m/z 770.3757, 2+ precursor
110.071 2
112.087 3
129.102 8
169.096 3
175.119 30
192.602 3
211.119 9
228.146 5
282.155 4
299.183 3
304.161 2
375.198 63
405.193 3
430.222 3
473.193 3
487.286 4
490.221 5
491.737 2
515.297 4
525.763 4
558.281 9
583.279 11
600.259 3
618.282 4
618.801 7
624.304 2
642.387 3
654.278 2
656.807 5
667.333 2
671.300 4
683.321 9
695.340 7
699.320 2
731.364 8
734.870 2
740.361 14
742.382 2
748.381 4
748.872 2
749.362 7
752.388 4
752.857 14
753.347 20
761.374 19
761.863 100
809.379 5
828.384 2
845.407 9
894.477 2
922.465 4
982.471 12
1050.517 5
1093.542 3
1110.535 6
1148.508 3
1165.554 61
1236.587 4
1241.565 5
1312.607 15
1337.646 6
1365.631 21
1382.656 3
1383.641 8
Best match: ARAMQHNLQDAER
Probability correct: 0.99
PTMs: none; Intensity explained: 79%; Bond coverage: 11 of 12; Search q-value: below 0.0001; Protein match: oxoglutarate dehydrogenase (succinyl-transferring) (Amuc_1693, B2UM67); Organism: Akkermansia muciniphila; Residues whose order the peaks leave open: A1-R2
Peaks accounted for: {"H immonium": 110.071, "R-NH3 immonium": 112.087, "y1": 175.119, "b2-NH3": 211.119, "b2": 228.146, "b3-NH3": 282.155, "b3": 299.183, "y2": 304.161, "y3": 375.198, "b7 2+": 405.193, "b4": 430.222, "y4-NH3": 473.193, "y4": 490.221, "y8 2+": 491.737, "b9 2+": 525.763, "b5": 558.281, "b10 2+": 583.279, "y5": 618.282, "b11 2+": 618.801, "y11 2+": 656.807, "b12 2+": 683.321, "b6": 695.340, "y6": 731.364, "p-H2O 2+": 761.374, "p-NH3 2+": 761.863, "b7": 809.379, "y7-NH3": 828.384, "y7": 845.407, "a8": 894.477, "b8": 922.465, "y8": 982.471, "b9": 1050.517, "y9": 1110.535, "b10-NH3": 1148.508, "b10": 1165.554, "b11": 1236.587, "y10": 1241.565, "y11": 1312.607, "b12": 1365.631}

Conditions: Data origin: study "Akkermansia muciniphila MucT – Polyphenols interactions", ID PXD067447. Sample organism: Akkermansia muciniphila ATCC BAA-835. Experimental condition: strain: MucT (ATCC BAA-835); material: cells; medium: basal medium; treatment: vehicle control; time: 21 h. Cleaved with trypsin. Setup: Orbitrap Exploris 480, HCD.